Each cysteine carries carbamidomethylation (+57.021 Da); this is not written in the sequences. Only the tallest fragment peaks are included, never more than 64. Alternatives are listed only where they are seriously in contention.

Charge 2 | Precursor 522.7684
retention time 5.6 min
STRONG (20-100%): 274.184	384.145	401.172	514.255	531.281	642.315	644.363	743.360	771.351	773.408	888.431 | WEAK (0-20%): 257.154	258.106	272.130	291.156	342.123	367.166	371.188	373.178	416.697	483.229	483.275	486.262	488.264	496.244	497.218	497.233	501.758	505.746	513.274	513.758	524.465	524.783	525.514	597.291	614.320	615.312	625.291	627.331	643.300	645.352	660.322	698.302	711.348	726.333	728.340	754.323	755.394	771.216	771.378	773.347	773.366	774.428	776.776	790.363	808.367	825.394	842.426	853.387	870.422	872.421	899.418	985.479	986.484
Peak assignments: y2+ +VR = 274.184, y4+ +QE = 531.281, y5+ +I = 644.363, y6+ +E = 773.408, y7+ +D = 888.431, b2+ +RD = 272.130, b3+ +E = 401.172, b4+ +I = 514.255, b5+ +Q = 642.315, b6+ +E = 771.351, b7+ +V = 870.422, y2-NH3+ = 257.154, y4-H2O+ = 513.274, y5-NH3+ = 627.331, y6-H2O+ = 755.394, b3-NH3+ = 384.145, b4-H2O+ = 496.244, b4-NH3+ = 497.233, b5-NH3+ = 625.291, b6-NH3+ = 754.323, b7-NH3+ = 853.387, a3+ = 373.178, a4+ = 486.262, a5+ = 614.320, a6+ = 743.360, a7+ = 842.426, precursor-H2O++ = 513.758, int. QE = 258.106, int. EIQ = 371.188
ID: RDEIQEVR (99%)
Elemental formula: C42H73N15O16; Monoisotopic mass: 1043.5360 Da; Mass error: -13.1 ppm; Backbone bonds with an ion: 7 of 7; Measured neutral mass: 1043.522 Da; Order not fixed by the main ion series: none

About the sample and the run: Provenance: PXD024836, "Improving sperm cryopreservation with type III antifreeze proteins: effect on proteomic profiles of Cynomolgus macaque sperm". Proteins were subjected to digestion with trypsin. Which instrument? timsTOF Pro.